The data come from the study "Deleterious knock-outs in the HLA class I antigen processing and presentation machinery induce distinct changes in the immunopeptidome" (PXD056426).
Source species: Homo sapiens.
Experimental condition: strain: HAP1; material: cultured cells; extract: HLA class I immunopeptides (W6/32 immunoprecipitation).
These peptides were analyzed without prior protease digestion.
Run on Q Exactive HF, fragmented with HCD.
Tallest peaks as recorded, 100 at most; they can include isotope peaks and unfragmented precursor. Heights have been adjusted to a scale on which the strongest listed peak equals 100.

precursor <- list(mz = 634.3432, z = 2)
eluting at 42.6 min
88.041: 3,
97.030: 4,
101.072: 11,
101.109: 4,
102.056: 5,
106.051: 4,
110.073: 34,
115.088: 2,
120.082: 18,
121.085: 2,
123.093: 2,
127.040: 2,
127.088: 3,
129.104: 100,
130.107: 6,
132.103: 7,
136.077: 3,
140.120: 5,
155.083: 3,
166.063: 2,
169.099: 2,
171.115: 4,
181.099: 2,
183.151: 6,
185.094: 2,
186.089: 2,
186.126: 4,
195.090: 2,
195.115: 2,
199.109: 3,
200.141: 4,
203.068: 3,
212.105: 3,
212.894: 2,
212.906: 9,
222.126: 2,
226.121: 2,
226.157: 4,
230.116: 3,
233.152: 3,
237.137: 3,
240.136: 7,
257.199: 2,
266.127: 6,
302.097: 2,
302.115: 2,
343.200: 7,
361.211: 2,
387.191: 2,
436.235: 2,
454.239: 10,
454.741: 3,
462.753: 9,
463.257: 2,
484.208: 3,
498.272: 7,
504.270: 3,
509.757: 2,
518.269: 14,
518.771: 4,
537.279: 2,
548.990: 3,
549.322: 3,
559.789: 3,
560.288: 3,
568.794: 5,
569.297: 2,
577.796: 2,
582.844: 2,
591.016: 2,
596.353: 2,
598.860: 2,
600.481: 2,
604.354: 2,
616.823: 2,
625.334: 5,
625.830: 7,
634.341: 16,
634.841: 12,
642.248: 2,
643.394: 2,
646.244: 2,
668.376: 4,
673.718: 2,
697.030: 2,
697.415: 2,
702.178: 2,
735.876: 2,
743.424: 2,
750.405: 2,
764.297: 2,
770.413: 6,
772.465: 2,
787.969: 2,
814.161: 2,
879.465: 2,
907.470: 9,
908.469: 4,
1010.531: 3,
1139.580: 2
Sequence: KEENVGLHQTL, 99%
Mods: none
Monoisotopic mass: 1266.6568 Da
Precursor mass error: +11.8 ppm
Explained intensity: 41%
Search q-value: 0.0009
Protein: Tropomyosin alpha-4 chain (TPM4, P67936)
Protein positions: 228-238
Taxon: Homo sapiens
Order not fixed by the main ion series: N4-V5, G6-L7
Peak identities:
101.072	imm. Q
101.109	a1
102.056	imm. E
110.073	imm. H
132.103	y1
233.152	y2
240.136	b2-H2O
343.200	y3-H2O
361.211	y3
387.191	b3
436.235	int GLHQ
454.239	b8²⁺
454.741	b8²⁺ iso1
484.208	b4-NH3
498.272	y4
509.757	b9-NH3²⁺
518.269	b9²⁺
518.771	b9²⁺ iso1
559.789	b10-H2O²⁺
560.288	b10-H2O²⁺ iso1
568.794	b10²⁺
569.297	b10²⁺ iso1
625.334	precursor-H2O²⁺
625.830	precursor-NH3²⁺
634.341	precursor²⁺
634.841	precursor²⁺ iso1
668.376	y6
770.413	b7
879.465	a8
907.470	b8
908.469	b8 iso1
1010.531	y9
1139.580	y10